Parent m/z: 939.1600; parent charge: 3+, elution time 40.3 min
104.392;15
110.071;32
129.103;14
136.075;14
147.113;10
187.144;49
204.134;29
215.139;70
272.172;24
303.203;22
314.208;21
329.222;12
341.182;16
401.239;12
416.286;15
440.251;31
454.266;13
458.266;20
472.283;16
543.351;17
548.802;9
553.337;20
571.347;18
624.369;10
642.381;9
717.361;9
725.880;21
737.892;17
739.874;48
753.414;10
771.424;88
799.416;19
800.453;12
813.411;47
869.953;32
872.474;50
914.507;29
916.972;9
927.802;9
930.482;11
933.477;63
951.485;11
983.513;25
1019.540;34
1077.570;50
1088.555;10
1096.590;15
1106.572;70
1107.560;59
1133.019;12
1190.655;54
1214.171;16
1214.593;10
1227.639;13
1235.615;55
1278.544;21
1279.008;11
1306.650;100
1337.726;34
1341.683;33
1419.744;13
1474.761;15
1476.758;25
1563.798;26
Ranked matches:
1) ILRDENLELMNHFLYNNTLSIPR (confident, 99%)
Mods: none; Chemical formula: C125H199N35O37S; Calculated mass: 2814.4487 Da; Precursor mass error: +3.4 ppm; Protein's organism: Cellulophaga lytica; Peptide ends: one end was not made by the enzyme
Annotation:
imm. H	110.07
imm. Y	136.08
y2	272.17
internal LSI	314.21
y4	472.28
b9++	548.80
y12++	737.89
b12++	739.87
y7	800.45
b13++	813.41
b14++	869.95
y8	914.51
y15++	916.97
p-NH3+++	933.48
b15++	951.49
b8	983.51
y9	1077.57
b9	1096.59
y10	1190.66
b10	1227.64
y11	1337.73
b11	1341.68
y12	1474.76

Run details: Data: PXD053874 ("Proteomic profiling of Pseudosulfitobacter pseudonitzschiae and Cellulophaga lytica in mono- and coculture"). Species listed for the study: Cellulophaga lytica and Pseudosulfitobacter pseudonitzschiae. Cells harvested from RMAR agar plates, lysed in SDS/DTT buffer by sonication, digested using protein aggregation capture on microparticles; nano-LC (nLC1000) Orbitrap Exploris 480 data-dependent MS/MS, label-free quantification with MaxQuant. The sample: material: cells from agar colonies; medium: RMAR agar (1.2% agar). Protease: trypsin. Instrument: Orbitrap Exploris 480; fragmentation: HCD.